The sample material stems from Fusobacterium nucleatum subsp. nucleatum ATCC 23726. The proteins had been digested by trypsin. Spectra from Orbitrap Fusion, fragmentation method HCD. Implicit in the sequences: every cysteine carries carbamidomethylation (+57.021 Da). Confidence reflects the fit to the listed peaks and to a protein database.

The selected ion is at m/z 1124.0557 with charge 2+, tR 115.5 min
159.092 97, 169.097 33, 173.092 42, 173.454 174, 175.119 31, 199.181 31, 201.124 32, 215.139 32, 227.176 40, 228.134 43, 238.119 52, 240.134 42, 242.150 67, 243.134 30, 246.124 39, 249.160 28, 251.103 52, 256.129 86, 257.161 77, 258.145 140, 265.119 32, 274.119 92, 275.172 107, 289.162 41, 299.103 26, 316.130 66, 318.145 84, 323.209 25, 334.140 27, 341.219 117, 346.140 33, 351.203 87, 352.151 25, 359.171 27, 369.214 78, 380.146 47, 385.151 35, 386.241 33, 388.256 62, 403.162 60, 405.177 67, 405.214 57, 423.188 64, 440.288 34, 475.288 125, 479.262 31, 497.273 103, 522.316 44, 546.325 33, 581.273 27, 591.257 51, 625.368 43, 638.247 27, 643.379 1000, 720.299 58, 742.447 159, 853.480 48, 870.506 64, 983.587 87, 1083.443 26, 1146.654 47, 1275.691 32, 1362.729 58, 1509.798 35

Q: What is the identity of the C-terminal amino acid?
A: Lysine [K].

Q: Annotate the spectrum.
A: 275.172 -> y2, 388.256 -> y3, 475.288 -> y4, 546.325 -> y5, 643.379 -> y6, 742.447 -> y7, 870.506 -> y8, 983.587 -> y9, 1146.654 -> y10, 1275.691 -> y11, 1362.729 -> y12, 1509.798 -> y13, 173.092 -> b2, 423.188 -> b4, 257.161 -> y2-H2O, 258.145 -> y2-NH3, 625.368 -> y6-H2O, 853.480 -> y8-NH3, 318.145 -> b3-H2O, 405.177 -> b4-H2O, 591.257 -> b5-H2O, 720.299 -> b6-H2O, 1083.443 -> b9-H2O, 169.097 -> internal-PA, 201.124 -> internal-SI, 228.134 -> internal-QV, 238.119 -> internal-PAS-H2O, 242.150 -> internal-LQ, 246.124 -> internal-SW-CO, 251.103 -> internal-YS, 256.129 -> internal-PAS, 265.119 -> internal-TY, 274.119 -> internal-SW, 316.130 -> internal-WE, 334.140 -> internal-TYS-H2O, 341.219 -> internal-LQV, 352.151 -> internal-TYS, 369.214 -> internal-PASI, 380.146 -> internal-SEY, 385.151 -> internal-SWE-H2O, 403.162 -> internal-SWE, 405.214 -> internal-YLQ, 497.273 -> internal-PASIQ, 159.092 -> Imm-W

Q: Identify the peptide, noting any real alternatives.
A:
1. ATYSWEFSEYLQVPASIQK 0.99